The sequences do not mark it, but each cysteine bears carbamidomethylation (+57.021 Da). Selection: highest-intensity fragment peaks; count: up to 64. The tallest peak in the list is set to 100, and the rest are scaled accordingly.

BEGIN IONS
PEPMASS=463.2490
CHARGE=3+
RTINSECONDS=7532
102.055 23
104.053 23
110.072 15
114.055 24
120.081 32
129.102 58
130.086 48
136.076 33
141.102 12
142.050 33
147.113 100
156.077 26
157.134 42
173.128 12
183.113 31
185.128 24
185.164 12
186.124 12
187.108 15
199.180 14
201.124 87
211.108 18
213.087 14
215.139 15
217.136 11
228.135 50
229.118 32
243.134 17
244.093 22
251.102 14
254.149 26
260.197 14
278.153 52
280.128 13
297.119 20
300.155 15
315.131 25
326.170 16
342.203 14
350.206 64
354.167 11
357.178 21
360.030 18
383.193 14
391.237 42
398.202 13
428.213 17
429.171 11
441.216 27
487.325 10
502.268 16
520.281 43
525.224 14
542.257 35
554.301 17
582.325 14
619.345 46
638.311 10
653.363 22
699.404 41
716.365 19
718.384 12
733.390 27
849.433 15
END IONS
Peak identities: 102.06 [Imm-E] | 104.05 [Imm-M] | 129.10 [y1-H2O] | 130.09 [y1-NH3] | 147.11 [y1] | 211.11 [b2-NH3] | 228.14 [b2] | 278.15 [y2] | 297.12 [int. NEA-H2O] | 315.13 [int. NEA] | 342.20 [int. VEL] | 357.18 [b3] | 391.24 [y3] | 428.21 [b4] | 429.17 [int. NEAN] | 502.27 [y4-H2O] | 520.28 [y4] | 542.26 [b5] | 619.35 [y5] | 638.31 [b6-NH3] | 716.37 [y6-NH3] | 733.39 [y6]
Candidates:
1) LNEANLNVELMK (confidence 0.99)
Molecular formula: C59H102N16O20S
Share of listed intensity explained: 44%
Protein match: N-terminal kinase-like protein (SCYL1, Q96KG9)
Protein's organism: Homo sapiens
Observed mass: 1386.725 Da

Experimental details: Species: Homo sapiens. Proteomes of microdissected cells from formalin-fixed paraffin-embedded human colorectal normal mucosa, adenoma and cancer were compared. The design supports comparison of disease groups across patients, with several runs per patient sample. Sample details: material: colorectal tissue, microdissected cells (FFPE); clinical group: adenoma. The sample was digested using trypsin. Fragmented using HCD.